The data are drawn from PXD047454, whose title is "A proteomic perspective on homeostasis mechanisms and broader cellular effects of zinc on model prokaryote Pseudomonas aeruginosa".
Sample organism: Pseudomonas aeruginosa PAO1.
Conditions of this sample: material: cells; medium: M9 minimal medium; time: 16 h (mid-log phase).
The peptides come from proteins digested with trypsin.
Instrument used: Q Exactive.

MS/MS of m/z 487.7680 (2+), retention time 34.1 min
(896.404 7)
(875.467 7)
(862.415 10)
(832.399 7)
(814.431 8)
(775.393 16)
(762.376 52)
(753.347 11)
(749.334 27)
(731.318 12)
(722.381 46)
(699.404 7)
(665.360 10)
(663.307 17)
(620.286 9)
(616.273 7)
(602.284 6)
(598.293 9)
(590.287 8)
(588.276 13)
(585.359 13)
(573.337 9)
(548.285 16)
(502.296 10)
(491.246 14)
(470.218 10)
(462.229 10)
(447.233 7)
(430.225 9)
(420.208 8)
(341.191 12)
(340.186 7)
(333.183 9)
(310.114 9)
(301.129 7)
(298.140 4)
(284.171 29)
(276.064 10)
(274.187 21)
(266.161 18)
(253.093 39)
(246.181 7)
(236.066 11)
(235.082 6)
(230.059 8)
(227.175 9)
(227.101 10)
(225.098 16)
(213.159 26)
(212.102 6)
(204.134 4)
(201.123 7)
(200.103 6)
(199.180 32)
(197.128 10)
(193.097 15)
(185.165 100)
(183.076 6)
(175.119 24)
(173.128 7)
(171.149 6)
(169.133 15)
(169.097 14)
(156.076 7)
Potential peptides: {"VIVDTYHK": "almost certain"}
Calculated monoisotopic mass: 973.5233 Da; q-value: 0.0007; Species: Pseudomonas aeruginosa; Neutral mass: 973.521 Da; Residues whose order the peaks leave open: H7-K8
What each peak is: 284.171 (y2), 447.233 (y3), 548.285 (y4), 663.307 (y5), 762.376 (y6), 875.467 (y7), 213.159 (b2), 266.161 (y2-H2O), 185.165 (a2)